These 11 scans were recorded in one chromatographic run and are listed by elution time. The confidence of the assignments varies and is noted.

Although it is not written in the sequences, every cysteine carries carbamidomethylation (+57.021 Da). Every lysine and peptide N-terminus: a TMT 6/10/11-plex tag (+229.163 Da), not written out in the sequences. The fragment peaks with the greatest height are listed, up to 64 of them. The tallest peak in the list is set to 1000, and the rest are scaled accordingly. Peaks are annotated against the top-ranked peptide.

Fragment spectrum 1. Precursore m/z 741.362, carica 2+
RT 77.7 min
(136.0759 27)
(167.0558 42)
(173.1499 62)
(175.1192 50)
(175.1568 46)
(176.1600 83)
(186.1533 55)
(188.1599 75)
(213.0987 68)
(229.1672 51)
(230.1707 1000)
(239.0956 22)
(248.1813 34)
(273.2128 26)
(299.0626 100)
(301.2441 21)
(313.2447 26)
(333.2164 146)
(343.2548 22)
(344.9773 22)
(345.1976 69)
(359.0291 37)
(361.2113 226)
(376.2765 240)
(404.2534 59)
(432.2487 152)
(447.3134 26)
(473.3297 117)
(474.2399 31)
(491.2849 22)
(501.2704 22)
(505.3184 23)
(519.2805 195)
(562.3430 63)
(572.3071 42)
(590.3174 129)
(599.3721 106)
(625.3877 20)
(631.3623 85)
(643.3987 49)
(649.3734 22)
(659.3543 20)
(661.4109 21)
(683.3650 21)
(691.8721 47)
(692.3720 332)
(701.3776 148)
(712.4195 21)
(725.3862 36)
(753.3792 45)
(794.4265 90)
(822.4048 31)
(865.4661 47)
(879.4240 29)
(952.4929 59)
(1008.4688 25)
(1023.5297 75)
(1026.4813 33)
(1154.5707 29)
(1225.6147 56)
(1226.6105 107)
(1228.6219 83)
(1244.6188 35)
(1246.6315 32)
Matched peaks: 136.0759 imm Y; 230.1707 cleaved tag; 333.2164 a1; 361.2113 b1; 376.2765 y1; 404.2534 a2; 432.2487 b2; 491.2849 a3; 501.2704 b3-H2O; 505.3184 y2; 519.2805 b3; 562.3430 y3; 572.3071 b4-H2O; 590.3174 b4; 631.3623 y4-H3PO4; 692.3720 prec-H3PO4++; 725.3862 a5; 753.3792 b5; 794.4265 y5-H3PO4; 822.4048 b6-H3PO4; 865.4661 y6-H3PO4; 879.4240 b7-H3PO4; 952.4929 y7-H3PO4; 1008.4688 b8-H3PO4; 1023.5297 y8-H3PO4
Best match: MASAYS[Phospho]GEK, 0.99
Elemental formula: C55[13C]8H103N12[15N]2O22PS; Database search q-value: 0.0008; Protein: Protein bassoon (Bsn, O88737); Organism: Mus musculus; Stretches of unproven order: none

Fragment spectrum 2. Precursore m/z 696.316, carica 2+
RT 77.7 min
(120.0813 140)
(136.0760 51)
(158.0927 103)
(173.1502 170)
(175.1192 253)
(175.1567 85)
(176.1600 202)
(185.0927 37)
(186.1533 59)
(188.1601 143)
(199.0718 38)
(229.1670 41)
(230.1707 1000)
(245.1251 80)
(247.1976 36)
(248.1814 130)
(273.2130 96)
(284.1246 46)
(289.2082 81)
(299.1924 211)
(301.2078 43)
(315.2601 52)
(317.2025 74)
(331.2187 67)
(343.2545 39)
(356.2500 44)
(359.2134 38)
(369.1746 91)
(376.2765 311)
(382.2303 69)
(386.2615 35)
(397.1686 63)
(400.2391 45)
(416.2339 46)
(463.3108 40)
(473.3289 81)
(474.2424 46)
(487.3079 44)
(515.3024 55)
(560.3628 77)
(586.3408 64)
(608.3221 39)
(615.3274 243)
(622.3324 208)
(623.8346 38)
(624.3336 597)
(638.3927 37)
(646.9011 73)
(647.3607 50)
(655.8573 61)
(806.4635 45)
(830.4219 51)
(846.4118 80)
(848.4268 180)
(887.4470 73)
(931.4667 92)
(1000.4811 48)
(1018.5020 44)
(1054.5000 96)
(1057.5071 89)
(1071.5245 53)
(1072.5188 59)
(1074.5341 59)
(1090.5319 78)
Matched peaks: 120.0813 imm F; 158.0927 y1-NH3; 175.1192 y1; 230.1707 cleaved tag; 245.1251 y2-NH3; 369.1746 a1; 397.1686 b1; 622.3324 y6; 830.4219 y8-H2O; 848.4268 y8; 931.4667 y9-CH4SO
Best match: S[Phospho]M[Oxidation]PEGFGVSR, 0.90
Elemental formula: C53[13C]4H92N14[15N]O21PS; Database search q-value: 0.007; Protein: Signal-induced proliferation-associated 1-like protein 1 (Sipa1l1, Q8C0T5); Organism: Mus musculus; Stretches of unproven order: P3-E4, G5-S9

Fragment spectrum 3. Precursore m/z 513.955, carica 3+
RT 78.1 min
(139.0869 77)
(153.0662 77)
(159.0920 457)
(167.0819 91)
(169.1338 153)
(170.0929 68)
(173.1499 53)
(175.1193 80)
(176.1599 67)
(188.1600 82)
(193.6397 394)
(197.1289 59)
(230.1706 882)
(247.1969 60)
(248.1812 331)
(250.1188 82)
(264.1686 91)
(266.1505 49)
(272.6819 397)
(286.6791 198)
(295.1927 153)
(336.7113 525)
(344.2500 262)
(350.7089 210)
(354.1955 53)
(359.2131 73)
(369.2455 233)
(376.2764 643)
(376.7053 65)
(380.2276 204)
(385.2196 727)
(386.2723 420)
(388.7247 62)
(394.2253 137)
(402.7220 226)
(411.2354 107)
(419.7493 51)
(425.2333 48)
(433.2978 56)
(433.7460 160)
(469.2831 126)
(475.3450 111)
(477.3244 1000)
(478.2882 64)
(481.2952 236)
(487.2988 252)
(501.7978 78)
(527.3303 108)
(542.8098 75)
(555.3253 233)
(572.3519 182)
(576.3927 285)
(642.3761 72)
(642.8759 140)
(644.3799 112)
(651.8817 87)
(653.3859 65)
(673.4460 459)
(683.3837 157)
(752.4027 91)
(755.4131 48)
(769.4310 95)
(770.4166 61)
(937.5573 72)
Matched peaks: 159.0920 imm W; 169.1338 internal PV-CO; 193.6397 b1++; 197.1289 internal PV; 230.1706 cleaved tag; 286.6791 b2++; 350.7089 b3++; 376.2764 y1; 385.2196 b4-H3PO4++; 386.2723 b1; 433.7460 b5-H3PO4++; 477.3244 y2; 481.2952 prec-H3PO4+++; 555.3253 b2-NH3; 572.3519 b2; 576.3927 y3; 673.4460 y4; 683.3837 b3-NH3; 769.4310 b4-H3PO4
Best match: RWQS[Phospho]PVTK, 0.98
Elemental formula: C61[13C]8H113N16[15N]2O19P; Protein: Serine/arginine repetitive matrix protein 1 (Srrm1, Q52KI8); Organism: Mus musculus; Stretches of unproven order: none

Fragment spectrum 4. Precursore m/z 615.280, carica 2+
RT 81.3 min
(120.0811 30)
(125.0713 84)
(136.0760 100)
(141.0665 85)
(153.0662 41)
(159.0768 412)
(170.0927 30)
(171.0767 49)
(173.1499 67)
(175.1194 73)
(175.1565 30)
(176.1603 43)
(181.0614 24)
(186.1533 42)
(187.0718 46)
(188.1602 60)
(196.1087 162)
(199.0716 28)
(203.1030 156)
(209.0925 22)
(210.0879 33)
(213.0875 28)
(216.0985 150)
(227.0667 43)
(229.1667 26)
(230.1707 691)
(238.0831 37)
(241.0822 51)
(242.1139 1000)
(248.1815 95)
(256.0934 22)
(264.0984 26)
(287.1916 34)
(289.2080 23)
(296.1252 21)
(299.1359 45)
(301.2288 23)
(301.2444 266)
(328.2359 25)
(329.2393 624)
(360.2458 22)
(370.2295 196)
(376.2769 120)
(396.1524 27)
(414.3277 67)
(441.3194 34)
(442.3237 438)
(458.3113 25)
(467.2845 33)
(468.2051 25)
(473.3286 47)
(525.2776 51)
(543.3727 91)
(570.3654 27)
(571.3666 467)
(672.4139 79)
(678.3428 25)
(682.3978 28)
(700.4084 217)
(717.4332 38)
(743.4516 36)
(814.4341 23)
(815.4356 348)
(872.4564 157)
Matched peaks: 159.0768 y2-H3PO4; 230.1707 cleaved tag; 301.2444 a1; 329.2393 b1; 414.3277 a2; 442.3237 b2; 543.3727 a3; 571.3666 b3; 672.4139 a4; 682.3978 b4-H2O; 700.4084 b4; 815.4356 b5; 872.4564 b6
Best match: VIEEDGTS[Phospho]A, 0.95
Elemental formula: C45[13C]4H82N10[15N]O23P; Protein: Frizzled-3 (Fzd3, Q61086); Organism: Mus musculus; Stretches of unproven order: T7-A9

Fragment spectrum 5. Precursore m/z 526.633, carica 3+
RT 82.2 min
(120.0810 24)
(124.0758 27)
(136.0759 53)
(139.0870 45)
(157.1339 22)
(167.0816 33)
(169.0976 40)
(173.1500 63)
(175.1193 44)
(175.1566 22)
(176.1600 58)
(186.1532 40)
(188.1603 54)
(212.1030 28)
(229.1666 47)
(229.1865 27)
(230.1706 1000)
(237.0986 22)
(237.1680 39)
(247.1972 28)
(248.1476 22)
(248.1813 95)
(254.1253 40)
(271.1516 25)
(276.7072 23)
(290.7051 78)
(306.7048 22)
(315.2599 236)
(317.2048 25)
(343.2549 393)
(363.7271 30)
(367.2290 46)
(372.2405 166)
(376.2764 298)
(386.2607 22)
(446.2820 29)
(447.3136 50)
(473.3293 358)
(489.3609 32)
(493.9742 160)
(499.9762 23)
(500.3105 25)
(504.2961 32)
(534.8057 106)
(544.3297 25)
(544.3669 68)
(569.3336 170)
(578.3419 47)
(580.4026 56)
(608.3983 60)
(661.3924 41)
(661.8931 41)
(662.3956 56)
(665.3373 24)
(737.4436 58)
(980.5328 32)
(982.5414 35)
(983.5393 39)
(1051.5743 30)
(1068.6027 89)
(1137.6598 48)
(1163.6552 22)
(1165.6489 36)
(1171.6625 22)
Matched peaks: 230.1706 cleaved tag; 237.1680 y2++; 271.1516 internal NR; 306.7048 y3-NH3++; 315.2599 a1; 343.2549 b1; 363.7271 y4-NH3++; 372.2405 y4++; 376.2764 y1; 473.3293 y2; 493.9742 prec-H3PO4+++; 504.2961 b7-H3PO4++; 569.3336 y8-H3PO4++; 608.3983 b4-H3PO4; 737.4436 b5-H3PO4; 1137.6598 y8-H3PO4
Best match: LPS[Phospho]VENRPK, 0.99
Elemental formula: C61[13C]8H119N16[15N]2O21P; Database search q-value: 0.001; Stretches of unproven order: P2-E5, N6-R7

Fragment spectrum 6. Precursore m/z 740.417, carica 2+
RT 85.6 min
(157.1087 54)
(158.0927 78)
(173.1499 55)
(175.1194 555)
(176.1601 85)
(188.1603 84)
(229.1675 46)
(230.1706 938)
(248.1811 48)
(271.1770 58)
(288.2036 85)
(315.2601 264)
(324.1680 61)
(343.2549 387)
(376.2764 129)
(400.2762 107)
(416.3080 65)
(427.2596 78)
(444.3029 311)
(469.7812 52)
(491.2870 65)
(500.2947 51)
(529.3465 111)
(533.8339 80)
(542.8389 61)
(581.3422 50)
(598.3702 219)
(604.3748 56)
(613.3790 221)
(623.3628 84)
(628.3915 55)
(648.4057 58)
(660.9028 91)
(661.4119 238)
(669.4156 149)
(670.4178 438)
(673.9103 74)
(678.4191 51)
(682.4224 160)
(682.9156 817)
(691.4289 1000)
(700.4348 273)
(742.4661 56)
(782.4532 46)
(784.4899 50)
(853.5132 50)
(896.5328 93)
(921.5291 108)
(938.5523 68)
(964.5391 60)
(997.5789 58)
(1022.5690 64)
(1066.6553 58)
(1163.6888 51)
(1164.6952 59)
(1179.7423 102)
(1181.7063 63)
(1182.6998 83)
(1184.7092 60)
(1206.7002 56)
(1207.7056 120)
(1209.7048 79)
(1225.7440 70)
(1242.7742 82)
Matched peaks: 157.1087 y1-H2O; 158.0927 y1-NH3; 175.1194 y1; 230.1706 cleaved tag; 271.1770 y2-NH3; 288.2036 y2; 315.2601 a1; 343.2549 b1; 416.3080 a2; 427.2596 b6-H3PO4++; 444.3029 b2; 469.7812 y8-H3PO4++; 491.2870 b7-H3PO4++; 529.3465 y4; 598.3702 y5-H3PO4; 604.3748 b9-H3PO4++; 628.3915 b4; 691.4289 prec-H3PO4++; 784.4899 b5; 853.5132 b6-H3PO4; 938.5523 y8-H3PO4
Best match: LTPSRS[Phospho]QILR, 0.99
Elemental formula: C58[13C]4H112N18[15N]O20P; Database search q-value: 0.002; Protein: FERM domain-containing protein 4A (Frmd4a, Q8BIE6); Organism: Mus musculus; Stretches of unproven order: P3-S4, Q7-I8

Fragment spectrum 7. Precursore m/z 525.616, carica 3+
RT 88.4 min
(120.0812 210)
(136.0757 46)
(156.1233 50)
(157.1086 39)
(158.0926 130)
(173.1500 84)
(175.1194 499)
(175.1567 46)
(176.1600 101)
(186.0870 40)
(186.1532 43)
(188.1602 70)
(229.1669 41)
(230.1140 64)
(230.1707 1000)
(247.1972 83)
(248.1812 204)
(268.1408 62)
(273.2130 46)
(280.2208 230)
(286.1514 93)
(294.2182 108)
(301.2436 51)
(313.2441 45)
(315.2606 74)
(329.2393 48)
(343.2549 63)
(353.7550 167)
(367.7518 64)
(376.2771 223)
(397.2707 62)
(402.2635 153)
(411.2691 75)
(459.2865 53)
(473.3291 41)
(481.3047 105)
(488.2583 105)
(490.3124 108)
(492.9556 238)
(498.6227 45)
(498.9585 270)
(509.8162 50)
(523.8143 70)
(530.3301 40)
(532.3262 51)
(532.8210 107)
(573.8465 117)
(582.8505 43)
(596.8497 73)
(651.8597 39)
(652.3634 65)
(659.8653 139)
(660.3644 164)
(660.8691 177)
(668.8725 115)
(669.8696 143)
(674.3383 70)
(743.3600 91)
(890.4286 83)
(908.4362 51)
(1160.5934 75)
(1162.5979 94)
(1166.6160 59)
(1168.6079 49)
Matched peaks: 120.0812 imm F; 157.1086 y1-H2O; 158.0926 y1-NH3; 175.1194 y1; 230.1707 cleaved tag; 286.1514 y2-NH3; 294.2182 b1++; 367.7518 b2++; 402.2635 b3-H3PO4++; 488.2583 y4; 492.9556 prec-H3PO4+++; 523.8143 b5-H3PO4++; 674.3383 y5; 743.3600 y6-H3PO4; 890.4286 y7-H3PO4
Best match: KFS[Phospho]WGQQR, 0.99
Elemental formula: C63[13C]8H110N17[15N]2O19P; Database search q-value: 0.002; Protein: Ubiquitin carboxyl-terminal hydrolase 20 (Usp20, Q8C6M1); Organism: Mus musculus; Stretches of unproven order: G5-Q7

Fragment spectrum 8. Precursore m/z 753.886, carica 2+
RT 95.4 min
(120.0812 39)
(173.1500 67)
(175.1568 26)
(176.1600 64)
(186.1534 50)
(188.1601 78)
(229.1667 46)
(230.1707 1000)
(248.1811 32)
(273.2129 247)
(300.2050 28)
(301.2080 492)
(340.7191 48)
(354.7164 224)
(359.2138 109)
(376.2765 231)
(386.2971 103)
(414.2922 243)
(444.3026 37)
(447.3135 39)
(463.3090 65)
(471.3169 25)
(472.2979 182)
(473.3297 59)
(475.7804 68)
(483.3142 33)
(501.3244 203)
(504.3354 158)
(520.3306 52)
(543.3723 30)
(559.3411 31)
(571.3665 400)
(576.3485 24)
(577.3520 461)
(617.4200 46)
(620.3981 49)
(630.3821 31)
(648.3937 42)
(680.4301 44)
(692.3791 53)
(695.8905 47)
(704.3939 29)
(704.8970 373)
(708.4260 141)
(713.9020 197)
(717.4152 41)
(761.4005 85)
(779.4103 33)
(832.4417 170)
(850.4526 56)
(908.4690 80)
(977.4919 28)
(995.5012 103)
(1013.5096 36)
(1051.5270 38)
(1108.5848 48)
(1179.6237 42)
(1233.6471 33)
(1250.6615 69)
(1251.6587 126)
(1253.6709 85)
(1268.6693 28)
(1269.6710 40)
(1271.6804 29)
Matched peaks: 120.0812 imm F; 230.1707 cleaved tag; 273.2129 a1; 301.2080 b1; 376.2765 y1; 386.2971 a2; 414.2922 b2; 463.3090 y2; 473.3297 a3; 483.3142 b3-H2O; 501.3244 b3; 520.3306 y3; 559.3411 y4-H2O; 577.3520 y4; 620.3981 a4; 630.3821 b4-H2O; 648.3937 b4; 692.3791 y5; 704.8970 prec-H3PO4++; 717.4152 b5-H3PO4; 761.4005 y6-H3PO4; 832.4417 b6-H3PO4; 908.4690 y7-H3PO4; 995.5012 y8-H3PO4; 1108.5848 y9-H3PO4
Best match: ALSFS[Phospho]DGGSK, 0.99
Elemental formula: C57[13C]8H106N13[15N]2O23P; Protein: Leucine zipper putative tumor suppressor 1 (Lzts1, P60853); Organism: Mus musculus; Stretches of unproven order: none

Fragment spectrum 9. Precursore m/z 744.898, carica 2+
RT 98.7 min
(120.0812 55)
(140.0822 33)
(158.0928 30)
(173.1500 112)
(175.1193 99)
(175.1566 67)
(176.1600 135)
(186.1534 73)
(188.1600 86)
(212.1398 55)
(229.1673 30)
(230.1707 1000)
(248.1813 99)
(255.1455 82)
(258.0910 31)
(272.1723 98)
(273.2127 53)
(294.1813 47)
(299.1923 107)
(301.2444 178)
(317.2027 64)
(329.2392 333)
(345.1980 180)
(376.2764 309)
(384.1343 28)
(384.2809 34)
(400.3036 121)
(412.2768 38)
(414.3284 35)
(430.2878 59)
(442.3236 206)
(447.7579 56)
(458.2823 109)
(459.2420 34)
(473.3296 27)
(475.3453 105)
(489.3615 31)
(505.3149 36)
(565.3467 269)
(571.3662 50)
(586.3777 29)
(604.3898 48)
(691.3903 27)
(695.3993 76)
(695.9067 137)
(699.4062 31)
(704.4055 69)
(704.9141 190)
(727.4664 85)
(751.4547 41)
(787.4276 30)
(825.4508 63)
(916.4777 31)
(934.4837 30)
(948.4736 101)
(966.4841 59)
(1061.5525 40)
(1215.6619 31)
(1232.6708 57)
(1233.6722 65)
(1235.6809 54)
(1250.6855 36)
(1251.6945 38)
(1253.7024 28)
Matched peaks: 120.0812 imm F; 230.1707 cleaved tag; 376.2764 y1; 412.2768 b2-H3PO4; 475.3453 y2; 586.3777 y3-H2O; 604.3898 y3; 695.9067 prec-H3PO4++; 751.4547 y4; 787.4276 b5-H3PO4; 916.4777 b6-H3PO4
Best match: S[Phospho]INNFEVK, 0.90
Elemental formula: C58[13C]8H108N13[15N]2O21P; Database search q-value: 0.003; Protein: Caspase-3 (Casp3, P70677); Organism: Mus musculus; Stretches of unproven order: S1-N4

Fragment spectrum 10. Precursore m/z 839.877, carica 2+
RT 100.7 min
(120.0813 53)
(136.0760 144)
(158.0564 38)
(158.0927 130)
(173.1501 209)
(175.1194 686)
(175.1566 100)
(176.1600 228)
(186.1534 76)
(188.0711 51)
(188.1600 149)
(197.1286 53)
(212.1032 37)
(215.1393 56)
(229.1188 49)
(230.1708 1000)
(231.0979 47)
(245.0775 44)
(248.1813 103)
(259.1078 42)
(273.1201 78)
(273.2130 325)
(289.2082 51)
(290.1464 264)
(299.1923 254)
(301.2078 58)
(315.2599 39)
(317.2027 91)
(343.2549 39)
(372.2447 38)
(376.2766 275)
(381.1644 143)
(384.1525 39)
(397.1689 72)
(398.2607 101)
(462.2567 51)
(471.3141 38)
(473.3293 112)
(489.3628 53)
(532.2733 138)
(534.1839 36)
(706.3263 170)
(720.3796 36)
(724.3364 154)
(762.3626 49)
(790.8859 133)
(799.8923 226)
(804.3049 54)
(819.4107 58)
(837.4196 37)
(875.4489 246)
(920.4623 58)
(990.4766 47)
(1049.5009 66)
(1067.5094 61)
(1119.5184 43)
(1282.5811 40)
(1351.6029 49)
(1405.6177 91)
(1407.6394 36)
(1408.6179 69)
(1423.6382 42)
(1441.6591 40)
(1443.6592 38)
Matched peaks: 136.0760 imm Y; 158.0927 y1-NH3; 175.1194 y1; 230.1708 cleaved tag; 273.1201 y2-NH3; 290.1464 y2; 397.1689 b1; 462.2567 b2-H3PO4; 532.2733 y4; 706.3263 b4-H3PO4; 762.3626 y6; 790.8859 prec-H3PO4++; 804.3049 b4; 819.4107 b5-H3PO4; 875.4489 y7; 920.4623 b6-H3PO4; 990.4766 y8; 1049.5009 b7-H3PO4; 1119.5184 y9; 1282.5811 y10
Best match: S[Phospho]YEDLTELEDR, 0.99
Elemental formula: C65[13C]4H109N15[15N]O30P; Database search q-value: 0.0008; Protein: Vacuolar fusion protein MON1 homolog A (Mon1a, Q6PDG8); Organism: Mus musculus; Stretches of unproven order: T6-E7, L8-E9

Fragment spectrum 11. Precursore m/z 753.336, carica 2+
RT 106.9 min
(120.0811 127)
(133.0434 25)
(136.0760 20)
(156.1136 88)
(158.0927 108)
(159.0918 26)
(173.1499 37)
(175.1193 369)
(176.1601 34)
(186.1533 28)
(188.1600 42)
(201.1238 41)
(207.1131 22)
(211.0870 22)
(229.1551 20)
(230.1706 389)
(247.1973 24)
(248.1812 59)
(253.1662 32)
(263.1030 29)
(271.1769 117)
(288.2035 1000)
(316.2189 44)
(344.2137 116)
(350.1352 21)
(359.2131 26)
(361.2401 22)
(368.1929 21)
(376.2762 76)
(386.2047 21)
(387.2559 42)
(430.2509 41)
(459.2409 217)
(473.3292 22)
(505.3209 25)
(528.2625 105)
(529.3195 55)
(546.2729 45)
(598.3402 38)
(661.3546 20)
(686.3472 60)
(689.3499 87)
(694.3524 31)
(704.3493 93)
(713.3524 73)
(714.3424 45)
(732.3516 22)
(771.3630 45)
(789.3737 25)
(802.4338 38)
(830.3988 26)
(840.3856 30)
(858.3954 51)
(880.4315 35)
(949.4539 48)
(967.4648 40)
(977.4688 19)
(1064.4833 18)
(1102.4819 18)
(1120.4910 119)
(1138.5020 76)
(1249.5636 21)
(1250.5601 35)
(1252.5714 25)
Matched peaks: 120.0811 imm F; 158.0927 y1-NH3; 159.0918 imm W; 175.1193 y1; 230.1706 cleaved tag; 263.1030 internal FD; 271.1769 y2-NH3; 288.2035 y2; 316.2189 a1; 344.2137 b1; 350.1352 internal SFD; 386.2047 y3-NH3; 459.2409 b2; 528.2625 b3-H3PO4; 694.3524 y6; 704.3493 prec-H3PO4++; 714.3424 b4-H3PO4; 771.3630 b5-H3PO4; 858.3954 b6-H3PO4; 880.4315 y7; 949.4539 y8-H3PO4; 1064.4833 y9-H3PO4; 1120.4910 b8-H3PO4
Best match: NDS[Phospho]WGSFDLR, 0.65; NDSWGS[Phospho]FDLR, 0.35
Protein: FMR1-interacting protein NUFIP2 (Nufip2, Q5F2E7); Organism: Mus musculus

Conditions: Taxonomy: Mus musculus. Neurons lysed in SDS buffer with phosphatase inhibitors, lyophilized, trypsin digested, TMT10plex labelled, pooled, phosphopeptide enriched, fractionated by hydrophilic ion chromatography, analysed by nano LC-MS/MS on a Q Exactive. Sample details: material: cultured cortical neurons; time: 14-15 days in vitro; medium: Basal Medium Eagle with B-27, FBS, glucose, L-glutamine; extract: phosphopeptide enrichment; mixed conditions: control vector (channels 126-128C) and Slk knockdown shRNA (channels 129N-131). Protease: trypsin. The fragmentation method was HCD, and the measurements were made on Q Exactive.